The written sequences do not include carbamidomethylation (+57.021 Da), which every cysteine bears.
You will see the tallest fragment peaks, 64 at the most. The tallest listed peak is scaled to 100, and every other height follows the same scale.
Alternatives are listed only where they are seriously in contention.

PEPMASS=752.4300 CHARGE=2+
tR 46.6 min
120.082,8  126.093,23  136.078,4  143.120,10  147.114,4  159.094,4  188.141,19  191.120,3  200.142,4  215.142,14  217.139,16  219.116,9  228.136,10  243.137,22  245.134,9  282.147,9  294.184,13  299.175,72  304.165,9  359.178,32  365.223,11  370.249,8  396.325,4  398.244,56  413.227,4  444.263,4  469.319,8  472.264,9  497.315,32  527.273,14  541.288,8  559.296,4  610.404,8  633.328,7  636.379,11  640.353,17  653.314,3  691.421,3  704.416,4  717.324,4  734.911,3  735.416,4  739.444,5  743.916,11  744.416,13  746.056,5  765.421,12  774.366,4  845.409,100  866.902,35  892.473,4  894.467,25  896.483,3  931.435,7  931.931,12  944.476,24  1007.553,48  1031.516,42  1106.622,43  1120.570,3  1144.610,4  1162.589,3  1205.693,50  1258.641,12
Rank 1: K(ac)QVVLEEGTIAFK, probability 50%; alternatively (ac)-KQVVLEEGTIAFK, probability 45%
The doubt is over which residue is modified.
Source protein: Platelet glycoprotein 4 (CD36, P16671); Protein's organism: Homo sapiens
What each peak is for the first candidate:
- 120.082: immonium F
- 126.093: immonium K(ac)-NH3
- 143.120: a1
- 147.114: y1
- 191.120: internal AF-CO
- 200.142: internal QV-CO
- 215.142: internal TI
- 219.116: internal AF
- 228.136: internal QV
- 243.137: internal LE
- 282.147: b2-NH3
- 294.184: y2
- 299.175: b2
- 365.223: y3
- 370.249: a3
- 398.244: b3
- 469.319: a4
- 497.315: b4
- 610.404: b5
- 636.379: y6
- 739.444: b6
- 743.916: prec-NH3++
- 744.416: prec-NH3++ iso1
- 765.421: y7
- 894.467: y8
- 1007.553: y9
- 1106.622: y10
- 1205.693: y11

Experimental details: The specimen is from Homo sapiens. Digestion was done with trypsin. For these spectra the fragmentation method was HCD.